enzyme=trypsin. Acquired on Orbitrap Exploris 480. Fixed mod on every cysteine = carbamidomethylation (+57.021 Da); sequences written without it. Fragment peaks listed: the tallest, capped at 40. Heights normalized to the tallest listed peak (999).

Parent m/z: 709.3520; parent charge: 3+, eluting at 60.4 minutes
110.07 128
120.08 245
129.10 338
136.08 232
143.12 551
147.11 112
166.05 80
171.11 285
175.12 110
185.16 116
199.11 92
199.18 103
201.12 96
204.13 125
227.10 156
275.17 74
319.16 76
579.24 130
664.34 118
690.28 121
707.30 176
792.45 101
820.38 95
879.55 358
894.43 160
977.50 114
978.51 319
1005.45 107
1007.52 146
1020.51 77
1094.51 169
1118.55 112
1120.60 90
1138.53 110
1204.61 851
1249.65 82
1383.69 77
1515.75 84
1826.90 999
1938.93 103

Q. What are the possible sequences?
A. GIEPVDRPDVDLIQMEDGK - very strong, 98%

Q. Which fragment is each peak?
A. 147.11 (y(1)) | 204.13 (y(2)) | 319.16 (y(3)) | 579.24 (y(5)) | 707.30 (y(6)) | 820.38 (y(7)) | 1515.75 (y(13)) | 1826.90 (y(16)) | 171.11 (b(2)) | 129.10 (y(1)-H2O) | 690.28 (y(6)-NH3) | 143.12 (a(2))

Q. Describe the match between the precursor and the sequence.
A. We calculate m/z 709.3527, so the error is -0.9 ppm.

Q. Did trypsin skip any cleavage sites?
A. No site was missed.

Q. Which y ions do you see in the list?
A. y1, y2, y3, y5, y6, y7, y13 and y16.

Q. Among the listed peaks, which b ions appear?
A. b2.